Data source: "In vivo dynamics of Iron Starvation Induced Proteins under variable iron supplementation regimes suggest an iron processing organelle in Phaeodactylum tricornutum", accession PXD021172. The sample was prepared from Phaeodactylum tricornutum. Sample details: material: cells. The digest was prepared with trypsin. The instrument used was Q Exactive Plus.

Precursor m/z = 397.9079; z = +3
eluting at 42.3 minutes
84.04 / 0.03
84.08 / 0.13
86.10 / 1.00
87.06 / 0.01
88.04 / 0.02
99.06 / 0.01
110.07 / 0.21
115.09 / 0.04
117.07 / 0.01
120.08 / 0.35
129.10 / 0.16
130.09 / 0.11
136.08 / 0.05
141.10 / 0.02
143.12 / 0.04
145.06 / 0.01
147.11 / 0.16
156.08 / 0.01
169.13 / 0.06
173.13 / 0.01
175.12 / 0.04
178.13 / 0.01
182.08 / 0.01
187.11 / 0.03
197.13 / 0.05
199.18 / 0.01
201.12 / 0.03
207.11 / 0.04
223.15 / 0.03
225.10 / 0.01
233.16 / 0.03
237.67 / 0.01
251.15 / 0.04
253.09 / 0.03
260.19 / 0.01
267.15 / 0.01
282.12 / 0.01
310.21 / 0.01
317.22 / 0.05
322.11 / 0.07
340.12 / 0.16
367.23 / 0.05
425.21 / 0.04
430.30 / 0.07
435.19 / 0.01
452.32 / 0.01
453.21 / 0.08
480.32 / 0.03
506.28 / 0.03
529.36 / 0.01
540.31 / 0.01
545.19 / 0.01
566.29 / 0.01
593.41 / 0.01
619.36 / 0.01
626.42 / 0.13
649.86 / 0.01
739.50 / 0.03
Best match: ISDHLPVLGIK
Est. probability: 0.99
Alternatives: none
PTMs: none | Error: -0.4 ppm | Backbone bonds with an ion: 8 of 10 | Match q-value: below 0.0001 | Taxon: Phaeodactylum tricornutum | Stretches of unproven order: I1-S2, D3-H4
Identified fragments:
84.04 / 0.03 ?
84.08 / 0.13 K-NH3 immonium
86.10 / 1.00 L/I immonium
87.06 / 0.01 ?
88.04 / 0.02 D immonium
99.06 / 0.01 ?
110.07 / 0.21 H immonium
115.09 / 0.04 ?
117.07 / 0.01 ?
120.08 / 0.35 ?
129.10 / 0.16 y1-H2O
130.09 / 0.11 y1-NH3
136.08 / 0.05 ?
141.10 / 0.02 ?
143.12 / 0.04 ?
145.06 / 0.01 ?
147.11 / 0.16 y1
156.08 / 0.01 ?
169.13 / 0.06 internal PV-CO
173.13 / 0.01 a2
175.12 / 0.04 ?
178.13 / 0.01 ?
182.08 / 0.01 ?
187.11 / 0.03 ?
197.13 / 0.05 internal PV
199.18 / 0.01 ?
201.12 / 0.03 b2
207.11 / 0.04 ?
223.15 / 0.03 internal HL-CO
225.10 / 0.01 internal DH-CO
233.16 / 0.03 ?
237.67 / 0.01 ?
251.15 / 0.04 internal HL
253.09 / 0.03 internal DH
260.19 / 0.01 y2
267.15 / 0.01 ?
282.12 / 0.01 ?
310.21 / 0.01 internal LPV
317.22 / 0.05 y3
322.11 / 0.07 internal SDH-H2O
340.12 / 0.16 internal SDH
367.23 / 0.05 internal PVLG
425.21 / 0.04 a4
430.30 / 0.07 y4
435.19 / 0.01 b4-H2O
452.32 / 0.01 ?
453.21 / 0.08 b4
480.32 / 0.03 internal PVLGI
506.28 / 0.03 ?
529.36 / 0.01 y5
540.31 / 0.01 ?
545.19 / 0.01 ?
566.29 / 0.01 b5
593.41 / 0.01 ?
619.36 / 0.01 ?
626.42 / 0.13 y6
649.86 / 0.01 ?
739.50 / 0.03 y7